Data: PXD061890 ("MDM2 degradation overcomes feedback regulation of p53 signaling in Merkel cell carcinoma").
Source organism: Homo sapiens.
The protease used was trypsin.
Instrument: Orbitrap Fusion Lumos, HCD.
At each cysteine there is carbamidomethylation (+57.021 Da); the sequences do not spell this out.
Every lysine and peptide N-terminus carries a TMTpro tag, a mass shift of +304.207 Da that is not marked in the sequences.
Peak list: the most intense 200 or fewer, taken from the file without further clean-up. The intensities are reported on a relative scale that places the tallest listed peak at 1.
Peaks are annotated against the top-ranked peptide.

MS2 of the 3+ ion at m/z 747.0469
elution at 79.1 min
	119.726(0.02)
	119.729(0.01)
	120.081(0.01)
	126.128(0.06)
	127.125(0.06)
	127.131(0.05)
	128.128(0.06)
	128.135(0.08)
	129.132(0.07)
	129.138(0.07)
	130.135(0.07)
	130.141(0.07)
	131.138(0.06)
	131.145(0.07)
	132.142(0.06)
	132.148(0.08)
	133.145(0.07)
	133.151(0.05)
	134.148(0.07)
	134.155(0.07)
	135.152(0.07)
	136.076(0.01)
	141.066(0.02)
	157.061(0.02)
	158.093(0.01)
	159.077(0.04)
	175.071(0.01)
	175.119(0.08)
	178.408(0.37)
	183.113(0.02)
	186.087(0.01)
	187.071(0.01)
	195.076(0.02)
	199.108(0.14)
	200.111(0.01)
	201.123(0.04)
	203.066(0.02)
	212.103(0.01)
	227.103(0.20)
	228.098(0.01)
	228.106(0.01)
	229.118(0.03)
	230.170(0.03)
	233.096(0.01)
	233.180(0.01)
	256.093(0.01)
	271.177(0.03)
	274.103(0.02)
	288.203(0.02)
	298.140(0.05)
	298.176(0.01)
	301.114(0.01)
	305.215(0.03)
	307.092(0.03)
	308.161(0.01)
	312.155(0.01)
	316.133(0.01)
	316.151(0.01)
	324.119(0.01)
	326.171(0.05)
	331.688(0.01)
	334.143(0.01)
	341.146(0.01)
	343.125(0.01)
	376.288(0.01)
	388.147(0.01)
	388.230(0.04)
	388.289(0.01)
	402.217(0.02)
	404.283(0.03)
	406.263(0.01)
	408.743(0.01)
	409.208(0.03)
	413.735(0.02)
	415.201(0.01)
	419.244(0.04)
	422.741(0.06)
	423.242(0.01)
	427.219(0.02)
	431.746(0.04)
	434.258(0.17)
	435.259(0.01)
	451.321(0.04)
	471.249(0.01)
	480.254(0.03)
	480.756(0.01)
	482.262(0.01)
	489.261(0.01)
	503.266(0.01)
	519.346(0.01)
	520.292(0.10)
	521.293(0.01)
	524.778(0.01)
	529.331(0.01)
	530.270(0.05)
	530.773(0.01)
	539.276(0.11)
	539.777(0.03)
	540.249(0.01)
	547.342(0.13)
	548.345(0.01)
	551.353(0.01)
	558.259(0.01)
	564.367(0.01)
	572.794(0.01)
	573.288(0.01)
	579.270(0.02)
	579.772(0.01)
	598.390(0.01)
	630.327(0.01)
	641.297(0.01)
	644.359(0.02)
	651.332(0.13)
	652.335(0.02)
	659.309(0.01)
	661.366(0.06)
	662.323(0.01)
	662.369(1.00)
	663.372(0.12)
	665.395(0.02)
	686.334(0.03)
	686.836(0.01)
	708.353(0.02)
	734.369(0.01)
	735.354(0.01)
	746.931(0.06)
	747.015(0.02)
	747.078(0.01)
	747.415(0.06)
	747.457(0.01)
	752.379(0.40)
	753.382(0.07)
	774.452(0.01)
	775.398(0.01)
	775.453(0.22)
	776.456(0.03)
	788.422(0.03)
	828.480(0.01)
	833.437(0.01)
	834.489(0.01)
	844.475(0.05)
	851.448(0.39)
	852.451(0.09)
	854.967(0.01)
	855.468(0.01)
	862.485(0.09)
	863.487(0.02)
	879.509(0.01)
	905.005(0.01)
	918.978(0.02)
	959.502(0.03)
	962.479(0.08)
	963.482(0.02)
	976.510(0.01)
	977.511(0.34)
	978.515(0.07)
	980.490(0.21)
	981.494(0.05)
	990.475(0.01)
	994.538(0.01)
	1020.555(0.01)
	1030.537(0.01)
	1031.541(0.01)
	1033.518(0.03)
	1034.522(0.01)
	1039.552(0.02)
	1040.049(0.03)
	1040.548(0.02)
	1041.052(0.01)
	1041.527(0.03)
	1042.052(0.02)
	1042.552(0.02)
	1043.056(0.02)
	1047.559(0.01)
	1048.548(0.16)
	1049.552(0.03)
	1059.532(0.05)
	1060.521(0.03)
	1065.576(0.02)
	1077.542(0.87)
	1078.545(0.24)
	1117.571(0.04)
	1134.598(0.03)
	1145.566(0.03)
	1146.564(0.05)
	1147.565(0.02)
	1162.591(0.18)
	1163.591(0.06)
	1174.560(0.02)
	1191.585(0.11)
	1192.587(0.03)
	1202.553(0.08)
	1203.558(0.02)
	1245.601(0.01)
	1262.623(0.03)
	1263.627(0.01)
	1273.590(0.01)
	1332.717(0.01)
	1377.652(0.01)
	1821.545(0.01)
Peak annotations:
126.128,tag reporter
127.125,tag reporter
127.131,tag reporter
128.128,tag reporter
128.135,tag reporter
129.132,tag reporter
129.138,tag reporter
130.135,tag reporter
130.141,tag reporter
131.138,tag reporter
131.145,tag reporter
132.142,tag reporter
132.148,tag reporter
133.145,tag reporter
133.151,tag reporter
134.148,tag reporter
134.155,tag reporter
135.152,tag reporter
158.093,y1-NH3
159.077,int DA-CO
175.071,int SD-CO
175.119,y1
183.113,int LS-H2O
186.087,int AN
187.071,int DA
199.108,int PE-CO
200.111,int PE-CO isotope
201.123,int LS
203.066,int SD
212.103,int NP
227.103,int PE
228.106,int PE isotope
229.118,int LD
233.096,int TM
256.093,int SDA-H2O
271.177,y2-NH3
274.103,int SDA
288.203,y2
298.140,int DLS-H2O
301.114,int DAN
305.215,tag ion
316.133,int TMT-H2O
316.151,int DLS
326.171,y5^2
334.143,int TMT
341.146,int NPE
388.147,int SDAN
402.217,y3-NH3
406.263,a1
419.244,y3
427.219,int PEVT
434.258,b1
435.259,b1 isotope
503.266,y4-NH3
519.346,a2
520.292,y4
521.293,y4 isotope
529.331,b2-H2O
530.270,y9-H2O^2
530.773,y9-H2O^2 isotope
539.276,y9^2
539.777,y9^2 isotope
547.342,b2
548.345,b2 isotope
558.259,int PEVTM
644.359,b3-H2O
651.332,y5
652.335,y5 isotope
659.309,int PEVTMT
662.369,b3
663.372,b3 isotope
734.369,y6-H2O
735.354,y6-NH3
747.457,a4
752.379,y6
753.382,y6 isotope
775.453,b4
776.456,b4 isotope
833.437,y7-H2O
834.489,a5
844.475,b5-H2O
851.448,y7
852.451,y7 isotope
862.485,b5
863.487,b5 isotope
959.502,b6-H2O
962.479,y8-H2O
963.482,y8-H2O isotope
977.511,b6
978.515,b6 isotope
980.490,y8
981.494,y8 isotope
1020.555,a7
1030.537,b7-H2O
1031.541,b7-H2O isotope
1048.548,b7
1049.552,b7 isotope
1059.532,y9-H2O
1060.521,y9-NH3
1077.542,y9
1078.545,y9 isotope
1134.598,a8
1145.566,b8-NH3
1162.591,b8
1163.591,b8 isotope
1174.560,y10-NH3
1191.585,y10
1192.587,y10 isotope
1245.601,y11-NH3
1262.623,y11
1263.627,y11 isotope
1377.652,y12
Leading candidate: ELDLSDANPEVTMTMLR
Chance of being right: 0.99
Modifications: only the fixed ones | Elemental formula: C88[13C]7H160N22[15N]2O33S2 | Theoretical neutral mass: 2238.1197 Da | Precursor mass error: -0.4 ppm | Matched intensity: 80% | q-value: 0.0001 | Taxon: Homo sapiens